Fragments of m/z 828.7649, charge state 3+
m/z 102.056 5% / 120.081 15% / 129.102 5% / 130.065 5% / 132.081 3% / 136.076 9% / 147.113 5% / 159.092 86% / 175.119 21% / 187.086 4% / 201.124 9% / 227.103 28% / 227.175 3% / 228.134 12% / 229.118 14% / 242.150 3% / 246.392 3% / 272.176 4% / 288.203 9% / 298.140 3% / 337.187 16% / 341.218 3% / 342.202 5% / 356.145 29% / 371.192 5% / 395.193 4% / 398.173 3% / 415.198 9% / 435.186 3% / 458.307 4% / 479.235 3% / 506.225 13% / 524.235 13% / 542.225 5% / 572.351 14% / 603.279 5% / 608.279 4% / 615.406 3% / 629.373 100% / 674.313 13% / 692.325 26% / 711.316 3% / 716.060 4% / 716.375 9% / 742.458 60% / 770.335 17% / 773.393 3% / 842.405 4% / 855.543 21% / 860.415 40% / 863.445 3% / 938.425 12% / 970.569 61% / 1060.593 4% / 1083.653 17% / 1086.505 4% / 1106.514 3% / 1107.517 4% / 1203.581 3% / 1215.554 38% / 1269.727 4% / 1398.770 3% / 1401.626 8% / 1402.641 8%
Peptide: EPEPAPAPAPEEWLDILGNGLLR
ID confidence: 95%
Formula: C113H174N28O35; Calculated monoisotopic mass: 2483.2696 Da; Intensity explained: 84%; Backbone bonds with an ion: 16 of 22; Protein: Peptidyl-prolyl cis-trans isomerase FKBP8 (FKBP8, Q14318); Location: 81-103; Species: Homo sapiens; Precursor neutral mass: 2483.273 Da; Stretches of unproven order: E1-P2, P4-A5, P6-A7, P8-A9, P10-E11, G20-L21
Fragment assignments: y1 175.119, y2 288.203, y4 458.307, y5 572.351, y6 629.373, y7 742.458, y8 855.543, y9 970.569, y10 1083.653, y11 1269.727, y12 1398.770, b2 227.103, b3 356.145, b5 524.235, b7 692.325, b9 860.415, b11 1086.505, b12 1215.554, b13 1401.626, b4-H2O 435.186, b5-H2O 506.225, b6-H2O 603.279, b7-H2O 674.313, b9-H2O 842.405, a1 102.056, internal LD-CO 201.124, internal IL 227.175, internal LD 229.118, internal EPA 298.140, internal PAPA 337.187, internal LDI 342.202, internal PEPA 395.193, internal WLD 415.198, internal PEEW 542.225, internal PEEWLD 770.335, imm. W 159.092, b13 13C 1402.641

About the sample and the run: Source organism: Homo sapiens. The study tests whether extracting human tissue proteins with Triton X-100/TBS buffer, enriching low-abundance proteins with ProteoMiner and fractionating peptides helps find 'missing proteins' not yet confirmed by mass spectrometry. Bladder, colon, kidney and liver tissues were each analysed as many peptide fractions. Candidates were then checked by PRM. Sample conditions: material: kidney tissue; method: LC-MS/MS, Q Exactive HF. Acquired with HCD fragmentation.